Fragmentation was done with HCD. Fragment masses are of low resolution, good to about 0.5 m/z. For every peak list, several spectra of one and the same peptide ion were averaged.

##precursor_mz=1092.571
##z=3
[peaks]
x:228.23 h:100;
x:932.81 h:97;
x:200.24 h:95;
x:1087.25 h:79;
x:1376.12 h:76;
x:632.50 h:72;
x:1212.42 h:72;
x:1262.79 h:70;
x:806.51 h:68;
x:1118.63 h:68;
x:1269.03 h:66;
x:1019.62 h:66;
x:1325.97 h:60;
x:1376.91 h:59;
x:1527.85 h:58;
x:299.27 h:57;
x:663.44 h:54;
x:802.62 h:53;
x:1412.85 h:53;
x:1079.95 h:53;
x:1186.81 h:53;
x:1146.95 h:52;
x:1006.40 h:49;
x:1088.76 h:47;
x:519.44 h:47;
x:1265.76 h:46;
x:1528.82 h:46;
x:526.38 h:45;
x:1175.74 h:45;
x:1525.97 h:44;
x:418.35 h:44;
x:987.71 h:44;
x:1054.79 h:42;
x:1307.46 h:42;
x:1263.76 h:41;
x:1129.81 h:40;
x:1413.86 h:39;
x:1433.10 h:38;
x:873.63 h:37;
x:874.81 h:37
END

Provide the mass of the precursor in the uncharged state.
3274.691 Da; that is (m/z − 1.00728) times 3.

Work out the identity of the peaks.
- y4, 418.35
- y5 +T, 519.44
- y6 +L, 632.50
- y8 +AV, 802.62
- y9 +A, 873.63
- y10 +N, 987.71
- y11 +T, 1088.76
- y12 +S, 1175.74
- y13 +S, 1262.79
- y22++, 1146.95
- y23++ +M, 1212.42
- y24++ +I, 1269.03
- y26++ +TL, 1376.12
- y30+++, 1054.79
- b2 +NL, 228.23
- b3 +A, 299.27
- b5 +NL, 526.38
- b14, 1525.97
- a2, 200.24
- y13 isotope, 1263.76

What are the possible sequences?
* NLANLTLIMGNRDVIDEMSSTNAAVLTSALK	confident

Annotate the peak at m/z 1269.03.
The peak at m/z 1269.03 comes from y24++, that is, the last 24 residues (IMGNRDVIDEMSSTNAAVLTSALK), charge 2+.

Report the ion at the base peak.
What appears at m/z 228.23 is b2, namely the first 2 residues (NL), charge 1+.

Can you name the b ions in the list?
b2, b3, b5 and b14.